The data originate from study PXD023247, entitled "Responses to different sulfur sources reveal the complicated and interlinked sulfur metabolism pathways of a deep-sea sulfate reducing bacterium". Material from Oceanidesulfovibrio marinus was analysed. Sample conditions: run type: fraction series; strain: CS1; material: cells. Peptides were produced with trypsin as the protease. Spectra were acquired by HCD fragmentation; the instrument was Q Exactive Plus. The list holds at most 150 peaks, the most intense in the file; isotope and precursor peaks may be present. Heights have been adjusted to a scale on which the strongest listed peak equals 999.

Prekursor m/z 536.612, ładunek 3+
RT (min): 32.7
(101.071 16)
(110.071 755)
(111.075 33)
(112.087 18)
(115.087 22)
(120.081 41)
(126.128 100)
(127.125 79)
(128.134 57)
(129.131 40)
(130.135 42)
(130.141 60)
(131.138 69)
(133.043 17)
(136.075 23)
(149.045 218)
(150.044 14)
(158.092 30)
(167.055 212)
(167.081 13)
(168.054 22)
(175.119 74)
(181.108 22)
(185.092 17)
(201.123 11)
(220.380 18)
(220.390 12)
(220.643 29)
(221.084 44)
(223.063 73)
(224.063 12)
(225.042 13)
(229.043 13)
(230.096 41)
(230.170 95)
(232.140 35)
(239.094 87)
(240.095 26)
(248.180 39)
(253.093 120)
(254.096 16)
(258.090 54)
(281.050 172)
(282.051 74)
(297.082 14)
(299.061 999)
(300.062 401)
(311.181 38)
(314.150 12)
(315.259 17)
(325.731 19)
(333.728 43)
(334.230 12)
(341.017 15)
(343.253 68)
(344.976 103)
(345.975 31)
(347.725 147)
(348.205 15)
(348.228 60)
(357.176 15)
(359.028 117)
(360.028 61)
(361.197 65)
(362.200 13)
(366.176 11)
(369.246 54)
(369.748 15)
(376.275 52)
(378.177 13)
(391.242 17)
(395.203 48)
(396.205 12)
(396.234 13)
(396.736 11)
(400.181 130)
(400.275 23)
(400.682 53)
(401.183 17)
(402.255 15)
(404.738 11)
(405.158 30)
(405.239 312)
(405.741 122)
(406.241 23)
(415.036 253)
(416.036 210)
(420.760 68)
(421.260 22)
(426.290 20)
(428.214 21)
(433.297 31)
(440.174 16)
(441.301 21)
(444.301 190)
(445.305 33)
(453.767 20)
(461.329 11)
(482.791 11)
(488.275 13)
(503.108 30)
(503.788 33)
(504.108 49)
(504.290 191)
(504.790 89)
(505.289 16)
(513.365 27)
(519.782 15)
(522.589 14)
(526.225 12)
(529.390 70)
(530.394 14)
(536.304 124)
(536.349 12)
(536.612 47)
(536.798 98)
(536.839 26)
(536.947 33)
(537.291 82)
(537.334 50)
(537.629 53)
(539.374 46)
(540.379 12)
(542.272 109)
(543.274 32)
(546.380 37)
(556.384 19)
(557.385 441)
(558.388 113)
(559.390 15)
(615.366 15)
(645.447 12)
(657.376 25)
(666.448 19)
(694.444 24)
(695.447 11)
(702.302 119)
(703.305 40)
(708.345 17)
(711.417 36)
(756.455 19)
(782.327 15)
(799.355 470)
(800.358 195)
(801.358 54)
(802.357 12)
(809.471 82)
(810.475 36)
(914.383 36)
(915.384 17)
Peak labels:
175.119: y1
232.140: y2
395.203: y3
542.272: y4
702.302: y5
799.355: y6
400.181: y6(2+)
914.383: y7
526.225: y8(2+)
343.253: b1
444.301: b2
557.385: b3
694.444: b4
347.725: b4(2+)
809.471: b5
405.239: b5(2+)
453.767: b6(2+)
158.092: y1-17
378.177: y3-17
782.327: y6-17
426.290: b2-18
539.374: b3-18
396.234: b5-18(2+)
708.345: b10-18(2+)
315.259: a1
529.390: a3
666.448: a4
536.612: prec(3+)
230.096: internal PC(cam)-28
253.093: internal HD
258.090: internal PC(cam)
366.176: internal LHD
405.158: internal PC(cam)F
110.071: H immonium
112.087: R-17 immonium
120.081: F immonium
133.043: C(cam) immonium
136.075: Y immonium
230.170: tag ion
126.128: reporter
127.125: reporter
128.134: reporter
129.131: reporter
130.135: reporter
130.141: reporter
131.138: reporter
111.075: H immonium isotope
254.096: internal HD isotope
348.228: b4(2+) isotope
396.205: y3 isotope
396.736: b5-18(2+) isotope
400.682: y6(2+) isotope
401.183: y6(2+) 2nd isotope
405.741: b5(2+) isotope
406.241: b5(2+) 2nd isotope
445.305: b2 isotope
530.394: a3 isotope
536.947: prec(3+) isotope
540.379: b3-18 isotope
543.274: y4 isotope
558.388: b3 isotope
559.390: b3 2nd isotope
695.447: b4 isotope
703.305: y5 isotope
800.358: y6 isotope
801.358: y6 2nd isotope
802.357: y6 3rd isotope
810.475: b5 isotope
915.384: y7 isotope
Best hit: (tmt)-LTLHDPC(cam)FYGR
Probability correct: 0.99
Modified residues: a TMT 6/10/11-plex tag on the N-terminus and carbamidomethylation on C7
Elemental formula: C70[13C]4H111N18[15N]O19S
Cleavages seen: 10 of 10